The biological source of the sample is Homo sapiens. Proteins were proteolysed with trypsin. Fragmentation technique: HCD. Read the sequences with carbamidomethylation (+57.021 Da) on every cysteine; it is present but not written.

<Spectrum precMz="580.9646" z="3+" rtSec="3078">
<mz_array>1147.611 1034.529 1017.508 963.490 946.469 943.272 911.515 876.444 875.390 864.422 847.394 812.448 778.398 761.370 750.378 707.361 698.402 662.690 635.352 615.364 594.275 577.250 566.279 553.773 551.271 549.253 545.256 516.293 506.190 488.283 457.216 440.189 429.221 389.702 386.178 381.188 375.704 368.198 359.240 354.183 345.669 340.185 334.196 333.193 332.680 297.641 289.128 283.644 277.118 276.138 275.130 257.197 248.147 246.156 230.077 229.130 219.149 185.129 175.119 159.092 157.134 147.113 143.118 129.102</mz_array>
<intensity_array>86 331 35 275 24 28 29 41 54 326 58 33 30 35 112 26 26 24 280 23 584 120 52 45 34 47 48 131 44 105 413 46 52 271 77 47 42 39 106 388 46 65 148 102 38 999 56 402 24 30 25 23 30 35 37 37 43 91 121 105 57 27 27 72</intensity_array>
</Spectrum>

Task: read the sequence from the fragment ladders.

Neutral mass 1739.872 Da (precursor m/z 580.9646, 3+).

The y series goes from the C-terminus, and its starting value is water plus a proton (19.018):
y1 175.119: +156.101 = R
y2 246.156: +71.037 = A
y3 359.240: +113.084 = L/I
y4 488.283: +129.043 = E
y5 635.352: +147.069 = F
y6 750.378: +115.026 = D
y7 864.422: +114.044 = N
y8 963.490: +99.068 = V
y9 1034.529: +71.039 = A
y10 1147.611: +113.082 = L/I
What is left from the last y ion to MH+: 593.27 = residues left unassigned

b ladder from the N-terminus, baseline proton = 1.007:
b ion 386.178: +385.171 = residues left unassigned
b ion 457.216: +71.038 = A
b ion 594.275: +137.059 = H
b ion 707.361: +113.086 = L/I
b ion 778.398: +71.037 = A

That gives <gap 385.171>AHLAVNDFELAR; these steps do not settle the rest. L = Leu or Ile.

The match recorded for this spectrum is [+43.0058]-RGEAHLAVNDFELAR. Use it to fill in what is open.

385.171: [+43.0058]-RGE, 385.171 by calculation
Its calculated mass is 1739.870 Da, and the precursor gives 1739.872.

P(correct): 99%
Marked peaks: 157.134 (int(LA-CO)); 175.119 (y1); 185.129 (int(LA)); 229.130 (y2-NH3); 230.077 (int(ND)); 246.156 (y2); 277.118 (int(FE)); 289.128 (b5-NH3++); 297.641 (b5++); 345.669 (b6-NH3++); 354.183 (b6++); 359.240 (y3); 381.188 (b7-NH3++); 386.178 (b3); 389.702 (b7++); 429.221 (a4); 440.189 (b4-NH3); 457.216 (b4); 488.283 (y4); 506.190 (int(NDFE)); 545.256 (b10-NH3++); 553.773 (b10++); 566.279 (a5); 577.250 (b5-NH3); 594.275 (b5); 635.352 (y5); 707.361 (b6); 750.378 (y6); 761.370 (b7-NH3); 778.398 (b7); 847.394 (y7-NH3); 864.422 (y7); 946.469 (y8-NH3); 963.490 (y8); 1017.508 (y9-NH3); 1034.529 (y9); 1147.611 (y10)